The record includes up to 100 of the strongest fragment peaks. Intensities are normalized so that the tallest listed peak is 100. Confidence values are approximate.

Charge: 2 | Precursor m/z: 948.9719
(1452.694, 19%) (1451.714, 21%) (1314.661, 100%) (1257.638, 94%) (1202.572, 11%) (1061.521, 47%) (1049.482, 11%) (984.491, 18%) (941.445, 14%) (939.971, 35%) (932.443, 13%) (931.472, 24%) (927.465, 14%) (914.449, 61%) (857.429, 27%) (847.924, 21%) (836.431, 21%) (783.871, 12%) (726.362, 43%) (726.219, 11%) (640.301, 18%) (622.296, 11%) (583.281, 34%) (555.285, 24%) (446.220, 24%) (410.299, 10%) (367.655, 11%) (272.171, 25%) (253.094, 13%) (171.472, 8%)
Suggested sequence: TTKDHGPVFGPC(cam)SQLPR
Estimated confidence: confident, 99%
Not ruled out: nothing close
Modified residues: carbamidomethylation on C12
Chemical formula: C82H129N25O25S
Theoretical neutral mass: 1895.9312 Da
Share of listed intensity explained: 79%
Measured neutral mass: 1895.929 Da
Order not shown by the fragments: P7-V8, P11-L15, P16-R17
Annotated peaks:
| m/z | ion |
|---|---|
| 1314.661 | y12 |
| 1257.638 | y11 |
| 914.449 | y8 |
| 1061.521 | y9 |
| 726.362 | y13++ |
| 939.971 | precursor-H2O++ |
| 583.281 | b5 |
| 857.429 | y7 |
| 272.171 | y2 |
| 555.285 | a5 |
| 446.220 | b4 |
| 1451.714 | y13 |
| 836.431 | b8 |
| 847.924 | y15++ |
| 640.301 | b6 |
| 253.094 | int(DH) |
| 783.871 | y14++ |
| 622.296 | b6-H2O |

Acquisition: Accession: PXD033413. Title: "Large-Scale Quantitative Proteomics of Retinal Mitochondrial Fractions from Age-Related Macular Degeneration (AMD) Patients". Sample source (organism): Homo sapiens. Experimental condition: material: retinal pigment epithelium, organelle-enriched fraction; clinical group: no AMD (Minnesota Grading System stage 1). Proteolytic enzyme: trypsin. The mass spectrometer used for acquisition was Orbitrap Fusion Lumos.